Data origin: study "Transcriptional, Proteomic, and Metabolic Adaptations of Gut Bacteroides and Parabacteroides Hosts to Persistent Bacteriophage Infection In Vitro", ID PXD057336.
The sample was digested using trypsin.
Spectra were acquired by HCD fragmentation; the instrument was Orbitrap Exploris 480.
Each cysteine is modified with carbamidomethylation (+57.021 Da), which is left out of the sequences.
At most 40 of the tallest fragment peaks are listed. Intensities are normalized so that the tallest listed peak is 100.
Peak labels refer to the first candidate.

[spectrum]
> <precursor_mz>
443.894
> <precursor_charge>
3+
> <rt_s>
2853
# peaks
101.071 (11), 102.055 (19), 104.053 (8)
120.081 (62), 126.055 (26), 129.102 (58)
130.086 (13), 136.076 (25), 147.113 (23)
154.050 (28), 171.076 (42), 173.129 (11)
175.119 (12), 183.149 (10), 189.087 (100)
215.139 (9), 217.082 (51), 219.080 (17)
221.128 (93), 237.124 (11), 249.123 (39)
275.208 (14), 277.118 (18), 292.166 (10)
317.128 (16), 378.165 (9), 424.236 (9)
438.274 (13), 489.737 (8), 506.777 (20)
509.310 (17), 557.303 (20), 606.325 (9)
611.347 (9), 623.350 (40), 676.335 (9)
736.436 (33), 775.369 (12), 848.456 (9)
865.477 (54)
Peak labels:
147.113  y1 +K
275.208  y2 +K
438.274  y3 +Y
509.310  y4 +A
623.350  y5 +N
736.436  y6 +I
865.477  y7 +E
506.777  y8++ +F
557.303  y9++ +T
217.082  b2 +SE
129.102  y1-H2O
130.086  y1-NH3
606.325  y5-NH3
848.456  y7-NH3
424.236  y7-H2O++
189.087  a2
221.128  internal TF-CO
249.123  internal TF
277.118  internal FE
292.166  internal YK
378.165  internal ETF
102.055  imm E
120.081  imm F
136.076  imm Y
Candidate: SETFEINAYKK
Estimated confidence: firm
Modified residues: none
Chemical formula: C60H92N14O20
Theoretical neutral mass: 1328.6612 Da
Share of listed intensity explained: 76%
Bond coverage: 9 of 10
Order not fixed by the main ion series: S1-E2